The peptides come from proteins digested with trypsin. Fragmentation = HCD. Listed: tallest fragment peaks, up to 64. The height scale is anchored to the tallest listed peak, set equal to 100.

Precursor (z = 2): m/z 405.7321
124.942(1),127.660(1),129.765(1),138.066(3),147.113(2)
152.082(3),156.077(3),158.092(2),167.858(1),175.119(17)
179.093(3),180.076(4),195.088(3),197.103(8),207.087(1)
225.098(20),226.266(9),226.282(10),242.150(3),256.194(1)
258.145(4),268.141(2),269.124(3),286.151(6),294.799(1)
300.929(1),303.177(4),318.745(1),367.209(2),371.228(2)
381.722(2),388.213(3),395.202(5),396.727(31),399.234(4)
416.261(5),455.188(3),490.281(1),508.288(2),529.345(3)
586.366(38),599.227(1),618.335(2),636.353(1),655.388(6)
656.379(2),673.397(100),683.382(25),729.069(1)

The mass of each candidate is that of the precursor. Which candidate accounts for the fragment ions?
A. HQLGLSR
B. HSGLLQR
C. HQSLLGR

Answer: B (HSGLLQR). Matched b and y ion counts: 3 for A, 9 for B and 3 for C.

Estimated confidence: confident, 99%
Fragment ions: 673.397 -> y6, 586.366 -> y5, 396.727 -> parent-H2O++, 225.098 -> b2, 175.119 -> y1, 197.103 -> a2, 655.388 -> y6-H2O, 286.151 -> y2-NH3, 416.261 -> y3, 395.202 -> b4, 303.177 -> y2, 258.145 -> int SGL, 399.234 -> y3-NH3, 242.150 -> int LQ, 529.345 -> y4, 158.092 -> y1-NH3, 367.209 -> a4, 371.228 -> int SGLL, 508.288 -> b5, 618.335 -> b6-H2O, 490.281 -> b5-H2O, 207.087 -> b2-H2O